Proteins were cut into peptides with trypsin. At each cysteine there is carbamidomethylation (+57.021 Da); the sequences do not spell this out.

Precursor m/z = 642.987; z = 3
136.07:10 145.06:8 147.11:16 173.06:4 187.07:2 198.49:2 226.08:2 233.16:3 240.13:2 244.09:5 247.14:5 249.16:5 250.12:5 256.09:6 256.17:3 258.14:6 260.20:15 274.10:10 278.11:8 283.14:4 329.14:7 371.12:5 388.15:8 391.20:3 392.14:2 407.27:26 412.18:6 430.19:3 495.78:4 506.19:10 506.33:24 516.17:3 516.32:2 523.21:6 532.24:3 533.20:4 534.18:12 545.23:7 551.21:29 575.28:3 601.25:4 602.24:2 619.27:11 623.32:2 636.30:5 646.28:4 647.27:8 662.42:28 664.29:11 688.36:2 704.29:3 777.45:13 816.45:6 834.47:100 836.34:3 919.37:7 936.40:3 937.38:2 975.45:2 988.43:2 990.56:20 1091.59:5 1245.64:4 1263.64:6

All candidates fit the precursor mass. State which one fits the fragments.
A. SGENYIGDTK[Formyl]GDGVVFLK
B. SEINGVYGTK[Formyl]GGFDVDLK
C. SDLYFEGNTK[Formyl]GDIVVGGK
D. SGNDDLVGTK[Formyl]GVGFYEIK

(A)

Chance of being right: 0.90
Fragment ions: immonium Y (136.07) | b2 (145.06) | y1 (147.11) | int. GD (173.06) | int. GE (187.07) | int. EN-H2O (226.08) | int. TK[Formyl]-H2O (240.13) | int. EN (244.09) | int. VF (247.14) | int. NY-CO (250.12) | b3-H2O (256.09) | int. GVV (256.17) | int. TK[Formyl] (258.14) | y2 (260.20) | b3 (274.10) | int. NY (278.11) | int. K[Formyl]GD (329.14) | b4-NH3 (371.12) | b4 (388.15) | int. NYI (391.20) | y3 (407.27) | int. GDTK[Formyl] (430.19) | y9^2+ (495.78) | y4 (506.33) | a5 (523.21) | b5-H2O (533.20) | b5-NH3 (534.18) | b5 (551.21) | y12-H2O^2+ (623.32) | a6 (636.30) | b6-H2O (646.28) | b6-NH3 (647.27) | y6 (662.42) | b6 (664.29) | b7-NH3 (704.29) | y7 (777.45) | y8-H2O (816.45) | y8 (834.47) | b8 (836.34) | b9-H2O (919.37) | b9 (937.38) | y9 (990.56) | y10 (1091.59) | y12-H2O (1245.64) | y12 (1263.64)